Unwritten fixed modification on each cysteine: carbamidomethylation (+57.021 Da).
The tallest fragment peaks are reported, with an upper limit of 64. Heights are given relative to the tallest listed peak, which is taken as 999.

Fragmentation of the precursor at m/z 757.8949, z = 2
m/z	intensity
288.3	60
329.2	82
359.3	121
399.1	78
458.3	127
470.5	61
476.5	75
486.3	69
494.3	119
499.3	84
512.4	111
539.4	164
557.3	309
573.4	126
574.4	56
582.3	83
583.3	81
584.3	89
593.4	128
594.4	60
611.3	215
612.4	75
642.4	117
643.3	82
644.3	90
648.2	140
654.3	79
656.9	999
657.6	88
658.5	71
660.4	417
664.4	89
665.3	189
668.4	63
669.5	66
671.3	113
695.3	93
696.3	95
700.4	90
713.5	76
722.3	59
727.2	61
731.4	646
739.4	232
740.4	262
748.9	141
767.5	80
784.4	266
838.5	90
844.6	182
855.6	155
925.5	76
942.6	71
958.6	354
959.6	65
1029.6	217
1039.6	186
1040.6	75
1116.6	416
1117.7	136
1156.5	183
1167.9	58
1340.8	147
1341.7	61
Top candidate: SDPVSANLASDVALR - near certain
Modifications: none; Calculated mass: 1513.7736 Da; Mass error: +1.1 ppm; Explained intensity: 63%; Bonds covered: 12 of 14; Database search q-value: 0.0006; Protein: Uncharacterized protein (MXAN_1916, Q1DB13); Organism: Myxococcus xanthus; Precursor neutral mass: 1513.775 Da; Termini: one end was not made by the enzyme
Peaks accounted for: {"288.3": "y2", "359.3": "y3", "458.3": "y4", "573.4": "y5", "660.4": "y6", "731.4": "y7", "844.6": "y8", "958.6": "y9", "1029.6": "y10", "1116.6": "y11", "656.9": "y13++", "399.1": "b4", "486.3": "b5", "557.3": "b6", "671.3": "b7", "784.4": "b8", "942.6": "b10", "1156.5": "b12", "1340.8": "b14", "642.4": "y6-H2O", "713.5": "y7-H2O", "654.3": "b7-NH3", "925.5": "b10-NH3", "1039.6": "b11-H2O", "748.9": "p-H2O++", "574.4": "y5 13C", "959.6": "y9 13C", "1040.6": "b11-H2O 13C", "1117.7": "y11 13C", "1341.7": "b14 13C"}

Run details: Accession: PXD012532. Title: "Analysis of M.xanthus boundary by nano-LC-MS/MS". Derived from Myxococcus xanthus DK 1622. The sample: strain: DK1622; material: colony cells from interaction zone; medium: CTT agar (1.5%); pairing: wild type with wild type (non-boundary); genotype: wild type. The digest was prepared with trypsin. Mass spectrometer LTQ Orbitrap Velos, fragmentation CID. Fragment m/z values are accurate only to about 0.5.